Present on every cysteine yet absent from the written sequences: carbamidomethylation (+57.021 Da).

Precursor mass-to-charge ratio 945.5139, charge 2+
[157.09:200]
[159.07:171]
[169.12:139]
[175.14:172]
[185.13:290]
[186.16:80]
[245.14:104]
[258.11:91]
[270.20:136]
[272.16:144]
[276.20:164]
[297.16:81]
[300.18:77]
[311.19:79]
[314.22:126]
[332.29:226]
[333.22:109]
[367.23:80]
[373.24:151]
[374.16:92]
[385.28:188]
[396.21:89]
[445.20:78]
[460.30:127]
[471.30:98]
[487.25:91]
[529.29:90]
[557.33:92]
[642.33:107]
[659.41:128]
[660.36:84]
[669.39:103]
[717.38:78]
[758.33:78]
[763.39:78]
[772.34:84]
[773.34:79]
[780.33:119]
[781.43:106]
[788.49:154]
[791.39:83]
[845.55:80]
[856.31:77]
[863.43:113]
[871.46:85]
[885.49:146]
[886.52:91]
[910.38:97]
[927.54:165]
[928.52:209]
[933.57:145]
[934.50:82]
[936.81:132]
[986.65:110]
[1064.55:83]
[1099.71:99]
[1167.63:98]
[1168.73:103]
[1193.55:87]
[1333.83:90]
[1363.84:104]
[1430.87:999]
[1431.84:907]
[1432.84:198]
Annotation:
157.09 a2
175.14 y1
185.13 b2
314.22 b3-18
332.29 b3
460.30 b4
529.29 a5
557.33 b5
642.33 y6-17
659.41 y6
758.33 b14^2
763.39 a7
788.49 y7
791.39 b7
885.49 y8
936.81 prec-18^2
986.65 y9
1099.71 y10
1333.83 y12
1430.87 y13
1431.84 y13 iso1
Proposed peptide: SPFKPSFLTPENAVTVR [secure, 98%]
Modified residues: none
Elemental formula: C87H136N22O25
Calculated monoisotopic mass: 1889.0047 Da
Cleavages seen: 11 of 16
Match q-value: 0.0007
Measured neutral mass: 1889.013 Da

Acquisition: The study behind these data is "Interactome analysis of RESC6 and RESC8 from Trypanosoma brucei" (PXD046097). Sample organism: Trypanosoma brucei. Recorded for this sample: strain: procyclic form 29-13; material: mitochondrial extract; extract: streptavidin pulldown of biotinylated proteins; genotype: RESC6-TurboID, RESC14 RNAi. Digest: trypsin. MS2 spectra: HCD, acquired on Orbitrap Fusion Lumos. Fragments were measured at unit resolution, so match them within 0.5 m/z.